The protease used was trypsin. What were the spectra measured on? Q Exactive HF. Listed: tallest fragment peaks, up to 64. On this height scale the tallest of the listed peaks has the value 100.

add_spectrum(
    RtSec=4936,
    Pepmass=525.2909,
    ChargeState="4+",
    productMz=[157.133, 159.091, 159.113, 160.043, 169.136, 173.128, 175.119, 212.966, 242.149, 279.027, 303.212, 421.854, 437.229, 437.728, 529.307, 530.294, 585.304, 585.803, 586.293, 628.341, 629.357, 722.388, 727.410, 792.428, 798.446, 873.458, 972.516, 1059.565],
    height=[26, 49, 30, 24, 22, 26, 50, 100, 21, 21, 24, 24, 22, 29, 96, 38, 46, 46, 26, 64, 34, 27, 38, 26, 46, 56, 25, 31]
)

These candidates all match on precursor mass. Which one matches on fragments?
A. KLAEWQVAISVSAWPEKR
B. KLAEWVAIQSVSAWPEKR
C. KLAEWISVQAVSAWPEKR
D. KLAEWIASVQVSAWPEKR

Which one? B, KLAEWVAIQSVSAWPEKR.

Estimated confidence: firm
Fragment matches: 529.307 -> y4, 628.341 -> b5, 873.458 -> y7, 175.119 -> y1, 159.091 -> immonium W, 585.304 -> y10-H2O++, 585.803 -> y10-NH3++, 798.446 -> b7, 727.410 -> b6, 1059.565 -> y9, 972.516 -> y8, 303.212 -> y2, 437.229 -> y7++, 242.149 -> internal IQ